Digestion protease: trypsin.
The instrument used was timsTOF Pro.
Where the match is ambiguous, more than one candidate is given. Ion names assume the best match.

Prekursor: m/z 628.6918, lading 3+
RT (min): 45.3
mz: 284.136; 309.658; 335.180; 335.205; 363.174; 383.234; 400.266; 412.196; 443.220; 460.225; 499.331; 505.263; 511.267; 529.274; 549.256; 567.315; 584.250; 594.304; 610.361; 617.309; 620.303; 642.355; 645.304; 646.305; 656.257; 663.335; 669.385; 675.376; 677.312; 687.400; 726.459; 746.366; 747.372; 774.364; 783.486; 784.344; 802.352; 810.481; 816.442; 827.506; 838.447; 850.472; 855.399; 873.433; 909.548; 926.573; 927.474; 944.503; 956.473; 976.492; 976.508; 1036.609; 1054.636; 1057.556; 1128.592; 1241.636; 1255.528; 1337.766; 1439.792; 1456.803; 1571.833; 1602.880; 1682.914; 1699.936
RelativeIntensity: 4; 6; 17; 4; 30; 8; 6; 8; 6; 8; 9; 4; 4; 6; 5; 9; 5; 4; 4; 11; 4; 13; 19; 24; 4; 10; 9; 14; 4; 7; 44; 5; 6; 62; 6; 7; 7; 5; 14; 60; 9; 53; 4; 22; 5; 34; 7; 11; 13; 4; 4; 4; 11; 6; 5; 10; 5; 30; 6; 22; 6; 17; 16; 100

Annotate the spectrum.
[(400.266, "y3 +RPK"), (499.331, "y4 +V"), (726.459, "y6 +VQ"), (827.506, "y7 +T"), (926.573, "y8 +V"), (1054.636, "y9 +Q"), (1337.766, "y11 +PW"), (669.385, "y11++"), (1602.880, "y14 +GAH"), (1699.936, "y15 +P"), (850.472, "y15++"), (567.315, "y15+++"), (1057.556, "b10"), (529.274, "b10++"), (383.234, "y3-NH3"), (610.361, "y5-NH3"), (810.481, "y7-NH3"), (909.548, "y8-NH3"), (1036.609, "y9-H2O"), (1456.803, "y12-H2O"), (1682.914, "y15-NH3"), (284.136, "internal PW"), (363.174, "internal PGAH"), (412.196, "internal PWQ"), (460.225, "internal PGAHP"), (511.267, "internal PWQV"), (549.256, "internal HPWQ"), (646.305, "internal PGAHPW")]

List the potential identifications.
AIPGAHPWQVTVQVRPK (almost certain, 99%)